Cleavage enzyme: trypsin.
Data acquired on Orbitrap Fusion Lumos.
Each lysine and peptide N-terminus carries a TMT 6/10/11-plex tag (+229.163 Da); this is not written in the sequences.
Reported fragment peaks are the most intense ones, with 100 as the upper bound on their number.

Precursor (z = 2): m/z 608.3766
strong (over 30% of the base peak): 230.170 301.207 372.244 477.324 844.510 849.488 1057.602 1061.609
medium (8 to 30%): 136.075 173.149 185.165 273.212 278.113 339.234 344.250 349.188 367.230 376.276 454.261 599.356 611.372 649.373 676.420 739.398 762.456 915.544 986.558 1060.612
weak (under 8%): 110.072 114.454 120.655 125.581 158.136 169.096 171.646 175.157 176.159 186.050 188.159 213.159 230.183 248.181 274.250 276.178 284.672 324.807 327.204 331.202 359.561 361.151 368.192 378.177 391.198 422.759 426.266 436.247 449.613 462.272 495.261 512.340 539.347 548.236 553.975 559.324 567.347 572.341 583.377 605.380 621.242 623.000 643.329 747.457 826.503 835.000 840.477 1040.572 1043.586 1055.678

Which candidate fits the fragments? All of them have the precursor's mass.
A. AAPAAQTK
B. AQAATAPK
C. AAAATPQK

The peptide is AAPAAQTK (A). Compare the matched b and y ions: 12 for A, 4 for B and 7 for C.

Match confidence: 99%
Fragment assignments: whole tag (230.170), y2 (477.324), y6 (844.510), b2 (372.244), b1 (301.207), y1 (376.276), a2 (344.250), y7 (915.544), a1 (273.212), y4 (676.420), b5 (611.372), y3 (605.380), a5 (583.377), b7 (840.477), y6++ (422.759), y6-H2O (826.503), internal-PAAQ (368.192), y5 (747.457)